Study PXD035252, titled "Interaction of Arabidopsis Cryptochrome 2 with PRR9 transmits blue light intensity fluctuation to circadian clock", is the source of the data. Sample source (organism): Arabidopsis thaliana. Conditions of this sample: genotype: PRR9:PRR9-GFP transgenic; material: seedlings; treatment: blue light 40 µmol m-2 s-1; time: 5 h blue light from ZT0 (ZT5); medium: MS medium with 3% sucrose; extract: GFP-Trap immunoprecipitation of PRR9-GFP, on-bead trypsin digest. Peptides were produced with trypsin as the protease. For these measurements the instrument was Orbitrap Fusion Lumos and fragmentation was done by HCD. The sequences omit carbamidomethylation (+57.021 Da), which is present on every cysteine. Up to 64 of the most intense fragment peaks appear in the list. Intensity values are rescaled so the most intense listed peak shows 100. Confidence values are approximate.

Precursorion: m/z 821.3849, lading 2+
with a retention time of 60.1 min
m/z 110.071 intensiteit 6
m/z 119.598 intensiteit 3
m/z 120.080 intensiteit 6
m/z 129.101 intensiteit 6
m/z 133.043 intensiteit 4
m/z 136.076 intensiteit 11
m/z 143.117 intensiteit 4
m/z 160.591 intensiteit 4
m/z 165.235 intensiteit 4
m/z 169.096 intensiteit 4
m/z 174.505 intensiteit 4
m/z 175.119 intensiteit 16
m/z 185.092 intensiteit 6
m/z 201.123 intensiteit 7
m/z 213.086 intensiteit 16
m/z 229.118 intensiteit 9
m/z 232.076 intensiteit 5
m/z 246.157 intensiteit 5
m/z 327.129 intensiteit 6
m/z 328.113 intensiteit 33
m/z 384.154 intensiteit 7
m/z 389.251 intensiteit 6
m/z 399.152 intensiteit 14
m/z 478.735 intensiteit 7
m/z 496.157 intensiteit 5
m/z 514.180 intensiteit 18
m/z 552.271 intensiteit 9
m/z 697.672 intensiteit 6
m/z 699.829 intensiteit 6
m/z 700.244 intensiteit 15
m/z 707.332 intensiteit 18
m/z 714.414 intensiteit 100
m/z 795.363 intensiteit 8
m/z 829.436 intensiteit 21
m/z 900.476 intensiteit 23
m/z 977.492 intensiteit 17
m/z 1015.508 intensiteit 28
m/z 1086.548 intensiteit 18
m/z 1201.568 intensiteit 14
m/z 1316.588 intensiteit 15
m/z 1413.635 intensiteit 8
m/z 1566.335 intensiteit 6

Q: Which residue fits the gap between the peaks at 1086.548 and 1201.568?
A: The gap amounts to 115.020; the matching residue is aspartate (D) at residue mass 115.027.

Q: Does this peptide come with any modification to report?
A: No reportable modification.

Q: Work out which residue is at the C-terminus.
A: Arginine, written R.

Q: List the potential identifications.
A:
1. IDPDDADADPVETIR	firm, 99%

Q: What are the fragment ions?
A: [(175.119, "y1"), (389.251, "y3"), (714.414, "y6"), (829.436, "y7"), (900.476, "y8"), (1015.508, "y9"), (1086.548, "y10"), (1201.568, "y11"), (1316.588, "y12"), (1413.635, "y13"), (707.332, "y13²⁺"), (229.118, "b2"), (201.123, "a2"), (185.092, "int(DP-CO)"), (213.086, "int(DP)"), (328.113, "int(DPD)"), (399.152, "int(PDDA)"), (514.180, "int(PDDAD)")]

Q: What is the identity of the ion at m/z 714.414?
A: The identity of the m/z 714.414 peak is y6: the last 6 residues (PVETIR), charge 1+.